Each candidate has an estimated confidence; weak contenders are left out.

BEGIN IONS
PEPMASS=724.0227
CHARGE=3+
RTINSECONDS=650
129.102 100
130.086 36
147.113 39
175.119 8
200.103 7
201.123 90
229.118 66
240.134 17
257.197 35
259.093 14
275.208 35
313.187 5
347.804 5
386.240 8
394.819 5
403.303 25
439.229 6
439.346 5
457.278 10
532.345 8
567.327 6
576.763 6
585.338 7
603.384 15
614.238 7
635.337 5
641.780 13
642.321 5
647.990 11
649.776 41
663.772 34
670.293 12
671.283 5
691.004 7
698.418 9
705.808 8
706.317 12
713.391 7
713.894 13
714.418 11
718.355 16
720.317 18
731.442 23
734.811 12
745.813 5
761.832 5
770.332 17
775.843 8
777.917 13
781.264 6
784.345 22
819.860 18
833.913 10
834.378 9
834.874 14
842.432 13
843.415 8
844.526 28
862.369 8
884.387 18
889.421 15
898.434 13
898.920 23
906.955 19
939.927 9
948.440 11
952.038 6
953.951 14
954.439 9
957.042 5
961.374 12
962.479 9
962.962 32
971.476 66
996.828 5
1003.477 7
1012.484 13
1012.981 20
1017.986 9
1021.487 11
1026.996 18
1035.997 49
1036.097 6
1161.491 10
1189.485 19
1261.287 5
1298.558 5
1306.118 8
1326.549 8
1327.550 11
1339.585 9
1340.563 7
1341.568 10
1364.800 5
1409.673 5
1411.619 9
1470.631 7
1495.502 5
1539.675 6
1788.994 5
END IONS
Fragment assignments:
  147.11 y1+
  275.21 y2+
  403.30 y3+
  532.35 y4+
  603.38 y5+
  731.44 y6+
  844.53 y7+
  635.34 y10++
  713.39 y11++
  777.92 y12++
  842.43 y13++
  906.96 y14++
  971.48 y15++
  647.99 y15+++
  1036.00 y16++
  691.00 y16+++
  229.12 b2+
  1189.49 b9+
  1326.55 b10+
  663.77 b10++
  720.32 b11++
  784.35 b12++
  819.86 b13++
  884.39 b14++
  948.44 b15++
  1012.48 b16++
  129.10 y1-H2O+
  130.09 y1-NH3+
  257.20 y2-H2O+
  714.42 y6-NH3+
  833.91 y13-NH3++
  898.43 y14-NH3++
  962.48 y15-H2O++
  962.96 y15-NH3++
  1027.00 y16-H2O++
  939.93 b15-NH3++
  1003.48 b16-H2O++
  201.12 a2+
  1161.49 a9+
  718.36 parent-NH3+++
  200.10 internal QA
  259.09 internal EE
  313.19 internal LQA
  386.24 internal EKK
  457.28 internal AEKK
  1012.98 b16++ isotope
  1327.55 b10+ isotope
Peptide: VEEEEERC(+57.02)QHLQAEKKK (very strong)
Formula: C89H148N28O33S
Calculated monoisotopic mass: 2169.0484 Da
Cleavages seen: 15 of 16
Protein: Myosin-9 (MYH9, P35579)
Protein positions: 924-940
Taxon: Homo sapiens

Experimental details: Species: Homo sapiens. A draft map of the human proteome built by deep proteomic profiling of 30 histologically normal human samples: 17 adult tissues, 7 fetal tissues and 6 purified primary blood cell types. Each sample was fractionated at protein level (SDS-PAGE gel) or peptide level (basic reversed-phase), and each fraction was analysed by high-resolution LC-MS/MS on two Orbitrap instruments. Sample conditions: clinical group: histologically normal; time: fetal; material: ovary; extract: basic reversed-phase peptide fractionation; method: basic reversed-phase fractionation, LTQ Orbitrap Elite; fraction: 04. The enzyme used for digestion was trypsin. Fragmentation type: HCD.